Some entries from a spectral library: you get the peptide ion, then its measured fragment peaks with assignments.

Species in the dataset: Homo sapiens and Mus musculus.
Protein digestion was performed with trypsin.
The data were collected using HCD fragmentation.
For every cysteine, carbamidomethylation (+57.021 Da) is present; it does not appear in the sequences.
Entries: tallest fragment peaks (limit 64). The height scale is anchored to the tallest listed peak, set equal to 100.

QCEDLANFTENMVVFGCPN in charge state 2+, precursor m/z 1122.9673
101.071 | 3 [a(1)+],
102.056 | 1 [immonium E],
110.072 | 7,
120.081 | 11 [immonium F],
126.055 | 1,
129.066 | 1,
129.102 | 5,
130.086 | 1,
133.043 | 10 [immonium C(cam)],
133.060 | 6 [y(1)+],
136.076 | 5,
138.055 | 5,
147.112 | 3,
159.092 | 5,
167.082 | 1,
168.065 | 1,
171.112 | 1,
175.119 | 3,
183.149 | 2,
197.128 | 2,
212.103 | 1 [y(2)-H2O+],
213.087 | 9 [y(2)-NH3+],
215.102 | 1,
217.134 | 1,
218.060 | 1 [int. GC],
219.148 | 1 [int. VF-CO],
222.124 | 2,
230.113 | 100 [y(2)+],
247.144 | 2 [int. VF],
249.123 | 1 [int. FT],
268.165 | 3,
272.069 | 4 [b(2)-NH3+],
337.131 | 2,
342.129 | 1,
345.155 | 1 [int. NMV],
345.223 | 4,
355.173 | 1,
365.128 | 9 [int. FGC],
372.132 | 1 [y(3)-H2O+],
376.151 | 4,
390.144 | 7 [y(3)+],
391.233 | 2,
405.107 | 3 [int. CED],
436.200 | 2,
447.164 | 2 [y(4)+],
464.196 | 1 [int. VFGC],
498.131 | 1,
515.156 | 3 [b(4)-H2O+],
516.141 | 8 [b(4)-NH3+],
558.303 | 1,
594.232 | 4 [y(5)+],
628.348 | 1,
629.226 | 4 [b(5)-NH3+],
646.242 | 1 [b(5)+],
693.303 | 1 [y(6)+],
700.262 | 2 [b(6)-NH3+],
715.369 | 1,
717.281 | 3 [b(6)+],
718.275 | 1,
831.318 | 1 [b(7)+],
878.427 | 1,
961.366 | 3 [b(8)-NH3+],
1030.506 | 2,
1201.672 | 3
Estimated confidence: near certain, 99%

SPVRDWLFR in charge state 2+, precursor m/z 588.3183
101.071 | 16,
102.055 | 9,
110.072 | 17,
112.087 | 13 [immonium R-NH3],
115.087 | 11,
116.071 | 9,
120.081 | 94 [immonium F],
129.102 | 34,
130.065 | 13,
130.086 | 15,
136.076 | 29,
141.102 | 7,
143.118 | 38,
147.113 | 23,
157.097 | 28 [a(2)+],
157.134 | 7,
158.092 | 21 [y(1)-NH3+],
159.092 | 13 [immonium W],
169.133 | 12 [int. PV-CO],
173.128 | 14,
175.119 | 100 [y(1)+],
177.102 | 15,
183.149 | 6,
185.092 | 23 [b(2)+],
190.098 | 10,
193.097 | 23,
197.128 | 10 [int. PV],
199.181 | 7,
200.139 | 7,
201.124 | 7,
215.138 | 7,
233.165 | 8 [int. LF-CO],
234.124 | 19,
244.165 | 10,
256.202 | 16,
261.158 | 8 [int. LF],
305.160 | 23 [y(2)-NH3+],
306.183 | 14,
322.186 | 12 [y(2)+],
435.270 | 8 [y(3)+],
440.261 | 8 [b(4)+],
458.310 | 7,
483.300 | 8,
486.267 | 12,
536.289 | 8 [y(8)-NH3++],
555.289 | 38 [b(5)+],
571.393 | 11,
573.312 | 9,
579.809 | 7 [precursor-NH3++],
621.351 | 47 [y(4)+],
722.383 | 8,
736.377 | 22 [y(5)+],
741.368 | 15 [b(6)+],
800.464 | 10,
819.429 | 9,
826.457 | 14 [a(7)+],
841.484 | 11,
854.451 | 26 [b(7)+],
875.451 | 19 [y(6)-NH3+],
915.489 | 22,
973.528 | 22 [y(7)-H2O+],
974.525 | 23 [y(7)-NH3+],
1001.519 | 15 [b(8)+],
1072.539 | 9
Estimated confidence: near certain, 99%

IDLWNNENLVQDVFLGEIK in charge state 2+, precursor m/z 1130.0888
101.071 | 14 [immonium Q],
110.072 | 27,
120.081 | 42 [immonium F],
129.102 | 29 [y(1)-H2O+],
130.086 | 17 [y(1)-NH3+],
136.076 | 21,
138.055 | 14,
141.102 | 13,
143.118 | 11,
147.113 | 37 [y(1)+],
159.092 | 100 [immonium W],
175.119 | 13,
183.113 | 10,
197.129 | 13,
200.140 | 12 [int. NL-CO],
201.124 | 17 [a(2)+],
204.087 | 10,
228.134 | 16 [int. NL],
229.093 | 9 [int. NN],
229.118 | 41 [b(2)+],
244.093 | 15 [int. NE],
260.197 | 52 [y(2)+],
261.158 | 12 [int. FL],
272.179 | 10,
300.167 | 13,
301.129 | 19 [int. WN],
342.203 | 47 [b(3)+],
343.160 | 12 [int. VQD],
358.133 | 9,
389.242 | 12 [y(3)+],
415.200 | 12 [int. DLW],
446.261 | 92 [y(4)+],
500.290 | 14 [a(4)+],
528.283 | 17 [b(4)+],
559.346 | 53 [y(5)+],
585.262 | 13,
625.293 | 11 [b(5)-NH3+],
642.326 | 15 [b(5)+],
706.414 | 77 [y(6)+],
739.340 | 16 [b(6)-NH3+],
772.325 | 10,
805.483 | 33 [y(7)+],
868.386 | 13 [b(7)-NH3+],
885.425 | 13,
920.513 | 42 [y(8)+],
982.429 | 12 [b(8)-NH3+],
999.462 | 11 [b(8)+],
1031.544 | 29 [y(9)-NH3+],
1048.567 | 73 [y(9)+],
1080.570 | 21,
1095.514 | 17 [b(9)-NH3+],
1112.536 | 13 [b(9)+],
1113.558 | 13,
1121.583 | 9 [precursor-NH3++],
1147.636 | 61 [y(10)+],
1156.733 | 10,
1260.729 | 25 [y(11)+],
1374.769 | 41 [y(12)+],
1503.810 | 19 [y(13)+],
1617.859 | 21 [y(14)+],
1618.840 | 15,
1714.871 | 9 [y(15)-NH3+],
1731.893 | 24 [y(15)+],
1733.866 | 9
Estimated confidence: near certain, 99%

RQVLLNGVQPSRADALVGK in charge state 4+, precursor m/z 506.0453
101.071 | 14 [immonium Q],
104.053 | 57,
112.076 | 10,
129.102 | 51 [y(1)-H2O+],
130.086 | 23 [y(1)-NH3+],
136.076 | 13,
147.113 | 34 [y(1)+],
157.097 | 12 [int. GV],
160.079 | 66,
172.071 | 11 [int. NG],
178.624 | 7,
186.123 | 18 [y(2)-H2O+],
204.134 | 74 [y(2)+],
205.100 | 52,
215.085 | 16,
226.118 | 16 [int. QP],
228.134 | 10 [int. QV],
233.095 | 30,
249.161 | 10 [b(4)++],
260.196 | 16,
271.140 | 10 [int. NGV],
285.167 | 19 [b(2)+],
288.155 | 6,
303.202 | 25 [y(3)+],
339.202 | 11,
356.240 | 26 [a(3)+],
359.265 | 14,
384.234 | 68 [b(3)+],
387.223 | 8,
391.240 | 8 [b(7)++],
401.185 | 7,
419.194 | 7,
469.324 | 35 [a(4)+],
487.323 | 8 [y(5)+],
497.319 | 100 [b(4)+],
527.256 | 7 [int. PSRAD],
559.381 | 7,
562.314 | 11 [y(11)-H2O++],
562.809 | 18 [y(11)-NH3++],
571.320 | 12 [y(11)++],
582.408 | 15 [a(5)+],
598.293 | 8 [int. PSRADA],
610.403 | 38 [b(5)+],
627.431 | 9,
646.412 | 34,
649.363 | 7 [y(13)++],
706.384 | 7 [y(14)++],
709.325 | 7,
711.378 | 15,
724.445 | 6 [b(6)+],
753.471 | 11 [a(7)+],
777.452 | 48,
781.466 | 34 [b(7)+],
810.444 | 11,
811.437 | 8,
822.411 | 10,
835.513 | 7,
839.435 | 7,
878.500 | 30,
938.503 | 6,
995.531 | 8,
996.517 | 9,
1013.572 | 14 [y(10)+],
1109.568 | 7
Estimated confidence: near certain, 99%